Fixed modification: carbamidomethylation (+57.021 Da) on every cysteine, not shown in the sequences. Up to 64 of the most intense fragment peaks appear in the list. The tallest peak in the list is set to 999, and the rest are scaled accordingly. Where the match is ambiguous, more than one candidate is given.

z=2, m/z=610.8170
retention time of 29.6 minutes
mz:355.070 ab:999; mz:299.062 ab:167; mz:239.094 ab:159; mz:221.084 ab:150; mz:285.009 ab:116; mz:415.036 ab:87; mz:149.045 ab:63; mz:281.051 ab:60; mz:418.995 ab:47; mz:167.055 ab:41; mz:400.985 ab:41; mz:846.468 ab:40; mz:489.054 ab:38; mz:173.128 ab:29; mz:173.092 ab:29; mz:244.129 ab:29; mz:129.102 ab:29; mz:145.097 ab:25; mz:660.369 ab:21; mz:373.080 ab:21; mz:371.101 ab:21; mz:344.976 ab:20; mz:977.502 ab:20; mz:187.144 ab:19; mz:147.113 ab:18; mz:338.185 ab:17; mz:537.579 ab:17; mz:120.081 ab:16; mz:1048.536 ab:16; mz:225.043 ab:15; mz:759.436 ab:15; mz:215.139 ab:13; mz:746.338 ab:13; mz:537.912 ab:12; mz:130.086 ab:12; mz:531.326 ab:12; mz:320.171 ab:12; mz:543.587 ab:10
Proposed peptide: TAAMSVEAITAR
Confidence in the match: probable, 90%
PTMs: none
Intensity explained: 8%
Bonds covered: 6 of 11
Precursor neutral mass: 1219.619 Da
Residues whose order the peaks leave open: T1-A2, A8-R12
Assigned peaks:
531.326 y5
660.369 y6
759.436 y7
846.468 y8
977.502 y9
1048.536 y10
173.092 b2
244.129 b3
145.097 a2

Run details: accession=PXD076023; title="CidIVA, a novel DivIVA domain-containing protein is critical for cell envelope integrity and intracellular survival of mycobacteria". Recorded for this sample: organism: Mycobacterium smegmatis; material: cell lysate immunoprecipitate; treatment: anti-FLAG pull-down; time: 12 h growth. Proteins were cut into peptides with trypsin. Instrument = orbitrap; fragmentation = HCD.